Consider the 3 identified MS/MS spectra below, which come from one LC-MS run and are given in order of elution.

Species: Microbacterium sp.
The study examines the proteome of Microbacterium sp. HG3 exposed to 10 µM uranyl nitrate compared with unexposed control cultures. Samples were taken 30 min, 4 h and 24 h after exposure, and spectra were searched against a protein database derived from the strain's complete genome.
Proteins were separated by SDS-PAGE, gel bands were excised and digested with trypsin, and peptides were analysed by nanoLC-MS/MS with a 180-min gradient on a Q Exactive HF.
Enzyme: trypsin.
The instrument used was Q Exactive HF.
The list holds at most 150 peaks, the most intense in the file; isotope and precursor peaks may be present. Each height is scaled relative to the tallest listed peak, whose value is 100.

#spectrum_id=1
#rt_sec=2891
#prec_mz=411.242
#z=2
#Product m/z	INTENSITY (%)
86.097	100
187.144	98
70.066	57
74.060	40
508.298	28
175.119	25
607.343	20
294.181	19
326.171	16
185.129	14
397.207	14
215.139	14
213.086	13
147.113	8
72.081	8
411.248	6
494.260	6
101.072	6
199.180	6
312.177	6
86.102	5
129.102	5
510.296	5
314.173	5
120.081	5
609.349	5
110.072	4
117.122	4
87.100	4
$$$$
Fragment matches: y1 +K (147.113); y2 +F (294.181); y4 +AE (494.260); y5 +L (607.343); b2 +TI (215.139); y1-H2O (129.102); b5-H2O (510.296); a1 (74.060); a2 (187.144); internal LA (185.129); internal LAE (314.173); L/I immonium (86.097); F immonium (120.081); L/I immonium 13C (87.100)
Possible sequences: {"TILAEFK": 0.98}
Probable co-eluting peptide: LPDLAITPVHR (3+), giving y1 (175.119); y2 (312.177); b3 (326.171); y3 (411.248); y4 (508.298); y5 (609.349)

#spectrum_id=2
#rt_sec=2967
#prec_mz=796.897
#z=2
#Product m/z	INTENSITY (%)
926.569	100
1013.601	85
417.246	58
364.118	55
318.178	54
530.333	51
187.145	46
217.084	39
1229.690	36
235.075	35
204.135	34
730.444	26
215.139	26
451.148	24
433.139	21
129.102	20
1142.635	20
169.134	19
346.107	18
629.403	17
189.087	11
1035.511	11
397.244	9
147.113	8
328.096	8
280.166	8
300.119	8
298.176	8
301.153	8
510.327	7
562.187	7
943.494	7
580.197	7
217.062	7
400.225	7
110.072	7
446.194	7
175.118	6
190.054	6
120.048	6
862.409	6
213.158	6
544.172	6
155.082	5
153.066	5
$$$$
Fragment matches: y1 +K (147.113); y2 +G (204.135); y3 +N (318.178); y4 +V (417.246); y5 +I (530.333); y6 +V (629.403); y7 +T (730.444); y9 +PV (926.569); y10 +S (1013.601); y11 +E (1142.635); y12 +S (1229.690); b2 +SE (217.084); b3 +M(ox) (364.118); b4 +S (451.148); b5 +E (580.197); y1-H2O (129.102); y3-NH3 (301.153); y4-NH3 (400.225); b3-CH4SO (300.119); b3-H2O (346.107); b4-H2O (433.139); b5-H2O (562.187); a2 (189.087); internal M(ox)S (235.075); internal PVT-H2O (280.166); internal PVT (298.176); internal PVTV (397.244); internal PVTVI (510.327)
Possible sequences: {"SEM(ox)SESPVTVIVNGK": 0.99}

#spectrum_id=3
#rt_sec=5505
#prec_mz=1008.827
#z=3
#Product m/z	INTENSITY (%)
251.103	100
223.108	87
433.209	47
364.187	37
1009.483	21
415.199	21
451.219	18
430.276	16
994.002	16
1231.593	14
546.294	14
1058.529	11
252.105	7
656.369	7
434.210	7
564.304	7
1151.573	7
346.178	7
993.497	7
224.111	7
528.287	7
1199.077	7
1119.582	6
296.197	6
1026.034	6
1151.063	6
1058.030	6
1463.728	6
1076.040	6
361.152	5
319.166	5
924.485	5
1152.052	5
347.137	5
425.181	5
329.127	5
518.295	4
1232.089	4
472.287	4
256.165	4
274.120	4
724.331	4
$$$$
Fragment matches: y4 (430.276); y6 +PE (656.369); y18++ (993.497); y19++ +E (1058.030); y21++ +SV (1151.063); b2 +SY (251.103); b3 +L (364.187); b4 +S (451.219); b5 +L (564.304); b6 +C(cam) (724.331); y8-NH3 (924.485); b3-H2O (346.178); b4-H2O (433.209); b5-H2O (546.294); a2 (223.108); internal ALA (256.165); internal LC(cam) (274.120); internal C(cam)SV-H2O (329.127); internal C(cam)SV (347.137); internal SLC(cam) (361.152); a2 13C (224.111); b2 13C (252.105); b4-H2O 13C (434.210); y19++ 13C (1058.529); y21++ 13C (1151.573)
Possible sequences: {"SYLSLC(cam)SVEGGM(ox)EIEELAVERPEALAR": 0.90}